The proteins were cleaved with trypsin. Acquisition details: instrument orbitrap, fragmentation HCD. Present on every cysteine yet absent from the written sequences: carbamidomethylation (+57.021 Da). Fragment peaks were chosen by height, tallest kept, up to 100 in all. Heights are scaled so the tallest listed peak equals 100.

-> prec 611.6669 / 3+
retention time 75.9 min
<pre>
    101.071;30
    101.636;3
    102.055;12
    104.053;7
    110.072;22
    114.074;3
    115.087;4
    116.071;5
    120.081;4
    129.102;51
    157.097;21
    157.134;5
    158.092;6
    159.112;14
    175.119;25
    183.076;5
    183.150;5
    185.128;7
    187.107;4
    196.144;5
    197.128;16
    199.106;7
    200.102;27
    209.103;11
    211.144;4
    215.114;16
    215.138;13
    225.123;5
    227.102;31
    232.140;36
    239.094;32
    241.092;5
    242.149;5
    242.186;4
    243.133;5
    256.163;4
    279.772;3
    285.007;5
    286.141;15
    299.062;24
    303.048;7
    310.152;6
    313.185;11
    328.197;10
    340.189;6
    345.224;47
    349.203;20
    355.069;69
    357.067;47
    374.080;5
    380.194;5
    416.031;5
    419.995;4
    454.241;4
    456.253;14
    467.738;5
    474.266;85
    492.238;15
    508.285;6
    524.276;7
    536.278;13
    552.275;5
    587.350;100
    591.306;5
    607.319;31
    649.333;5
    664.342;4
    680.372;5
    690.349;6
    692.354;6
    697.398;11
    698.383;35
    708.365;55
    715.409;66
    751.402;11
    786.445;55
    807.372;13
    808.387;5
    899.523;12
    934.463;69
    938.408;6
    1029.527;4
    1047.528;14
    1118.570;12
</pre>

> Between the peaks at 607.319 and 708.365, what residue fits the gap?
A gap of 101.046 fits threonine (T), residue mass 101.048.

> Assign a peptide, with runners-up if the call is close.
GVEIHATPELAQLEIGR
Conf.: 99%

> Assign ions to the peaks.
175.12: y(1)
232.14: y(2)
345.22: y(3)
474.27: y(4)
587.35: y(5)
715.41: y(6)
786.45: y(7)
899.52: y(8)
157.10: b(2)
286.14: b(3)
536.28: b(5)
607.32: b(6)
708.37: b(7)
934.46: b(9)
467.74: b(9)++
524.28: b(10)++
680.37: b(13)++
158.09: y(1)-NH3
215.11: y(2)-NH3
328.20: y(3)-NH3
456.25: y(4)-H2O
697.40: y(6)-H2O
698.38: y(6)-NH3
349.20: y(6)-H2O++
690.35: b(7)-H2O
1029.53: b(10)-H2O
129.10: a(2)
508.29: a(5)
157.13: int LA-CO
185.13: int LA
199.11: int TP
200.10: int AQ
209.10: int HA
215.14: int EI-CO
225.12: int EI-H2O
227.10: int PE
242.15: int QL
243.13: int EI
310.15: int HAT
313.19: int LAQ
340.19: int PEL
380.19: int EIH
101.07: Q immonium
102.06: E immonium
110.07: H immonium

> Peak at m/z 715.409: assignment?
m/z 715.409 = y(6); the last 6 residues (QLEIGR), charge 1+.

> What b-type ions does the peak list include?
b2, b3, b5, b6, b7, b9, b10 and b13.

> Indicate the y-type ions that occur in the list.
y1, y2, y3, y4, y5, y6, y7 and y8.

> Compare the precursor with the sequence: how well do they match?
Theoretical m/z = 611.6670, thus error = -0.2 ppm.